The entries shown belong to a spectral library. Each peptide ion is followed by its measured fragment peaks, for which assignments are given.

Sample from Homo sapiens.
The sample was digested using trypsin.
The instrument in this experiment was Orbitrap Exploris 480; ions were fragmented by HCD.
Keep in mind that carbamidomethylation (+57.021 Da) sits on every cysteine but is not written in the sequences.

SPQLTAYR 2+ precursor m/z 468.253
101.07 635 Q immonium
102.06 78
104.05 314
110.07 260
115.09 74
129.10 76
157.10 595 a2
158.09 62 y1-NH3
167.08 71 b2-H2O
175.12 328 y1
185.09 326 b2
197.13 82
198.12 65 internal-PQ-CO
213.09 62
226.12 252 internal-PQ
226.34 157
226.37 596
231.10 85
241.08 78
241.65 200
246.16 74
259.09 67
313.15 162 b3
321.16 61 y2-NH3
338.18 135 y2
341.11 75
345.22 343
359.24 136
367.20 175 y6-H2O 2+
409.22 222 y3
416.22 195 y7-NH3 2+
424.74 501 y7 2+
482.28 303
510.27 850 y4
545.31 441
591.26 62
623.35 999 y5
676.35 287
734.38 290 y6-NH3
751.41 869 y6
Certainty: 99%